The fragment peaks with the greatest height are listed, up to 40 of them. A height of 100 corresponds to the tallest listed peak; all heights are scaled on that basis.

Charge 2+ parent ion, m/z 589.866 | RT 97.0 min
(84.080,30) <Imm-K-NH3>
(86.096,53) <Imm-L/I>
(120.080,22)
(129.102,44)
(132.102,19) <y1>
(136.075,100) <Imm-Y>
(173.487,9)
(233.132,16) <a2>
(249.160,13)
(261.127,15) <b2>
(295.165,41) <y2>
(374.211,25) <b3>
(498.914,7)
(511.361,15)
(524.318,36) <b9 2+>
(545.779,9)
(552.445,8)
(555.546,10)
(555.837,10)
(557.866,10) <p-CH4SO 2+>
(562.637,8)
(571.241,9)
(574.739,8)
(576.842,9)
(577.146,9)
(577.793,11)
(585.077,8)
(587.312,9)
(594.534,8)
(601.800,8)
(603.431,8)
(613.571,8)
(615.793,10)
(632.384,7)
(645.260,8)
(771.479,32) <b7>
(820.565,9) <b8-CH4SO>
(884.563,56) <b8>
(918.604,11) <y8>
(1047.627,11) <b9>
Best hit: M[Oxidation]LLKVGILYI (near certain)
Modified residues: oxidation on M1
Calculated monoisotopic mass: 1177.7145 Da
Explained intensity: 63%
Cleavages seen: 5 of 9
Protein: Antigen peptide transporter 1 (TAP1, Q03518)
Measured neutral mass: 1177.717 Da
Order taken from the database: M1-L2, K4-I7

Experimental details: Sampled organism(s): Homo sapiens. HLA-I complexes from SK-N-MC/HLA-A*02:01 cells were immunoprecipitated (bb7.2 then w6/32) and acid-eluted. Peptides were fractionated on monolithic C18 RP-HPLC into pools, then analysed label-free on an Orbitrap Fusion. Recorded for this sample: run type: fraction series; strain: SK-N-MC expressing HLA-A*02:01; material: cells; health: Ewing sarcoma; treatment: interferon gamma; dose: 100 IU/mL; time: 24 h; extract: HLA class I peptides (bb7.2 immunoprecipitation); fraction: 4. Measurement was carried out with no protease digestion. Fragmentation by HCD; spectra measured on Orbitrap Fusion.